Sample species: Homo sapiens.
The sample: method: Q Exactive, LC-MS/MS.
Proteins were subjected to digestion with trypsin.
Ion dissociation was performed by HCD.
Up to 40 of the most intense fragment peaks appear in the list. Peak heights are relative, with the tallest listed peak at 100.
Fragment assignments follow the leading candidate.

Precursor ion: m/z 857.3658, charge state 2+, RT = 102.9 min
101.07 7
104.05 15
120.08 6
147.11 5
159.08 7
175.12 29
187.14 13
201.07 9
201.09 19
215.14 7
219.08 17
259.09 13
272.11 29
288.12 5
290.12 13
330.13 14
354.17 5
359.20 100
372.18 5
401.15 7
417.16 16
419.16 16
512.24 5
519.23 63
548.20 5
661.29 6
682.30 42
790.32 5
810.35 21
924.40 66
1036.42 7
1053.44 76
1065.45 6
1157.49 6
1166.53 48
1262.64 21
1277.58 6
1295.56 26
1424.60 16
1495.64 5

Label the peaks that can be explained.
| m/z | ion |
|---|---|
| 175.12 | y1 |
| 359.20 | y3 |
| 519.23 | y4 |
| 682.30 | y5 |
| 810.35 | y6 |
| 924.40 | y7 |
| 1053.44 | y8 |
| 1166.53 | y9 |
| 1295.56 | y10 |
| 1424.60 | y11 |
| 1495.64 | y12 |
| 219.08 | b2 |
| 290.12 | b3 |
| 419.16 | b4 |
| 548.20 | b5 |
| 661.29 | b6 |
| 790.32 | b7 |
| 1036.42 | y8-17 |
| 201.07 | b2-18 |
| 272.11 | b3-18 |
| 401.15 | b4-18 |
| 159.08 | int SA |
| 201.09 | int AE |
| 259.09 | int EE |
| 330.13 | int AEE |
| 354.17 | int EEL-18 |
| 372.18 | int EEL |
| 417.16 | int SAEE |
| 101.07 | Imm-Q |
| 104.05 | Imm-M |

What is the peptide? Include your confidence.
MSAEELENQYC[+57.0215]PSR
Estimated confidence: secure
Close rivals: none close

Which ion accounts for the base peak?
m/z 359.20, ion y3, the last 3 residues (PSR), charge 1+.

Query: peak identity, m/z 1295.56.
The peak at m/z 1295.56 is assigned to y10, which represents the last 10 residues (ELENQYCPSR), charge 1+.

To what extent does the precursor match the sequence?
The deviation from the calculated m/z of 857.3640 is +2.1 ppm.

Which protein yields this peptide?
Kynurenine formamidase (AFMID, Q63HM1), residues 18 to 31.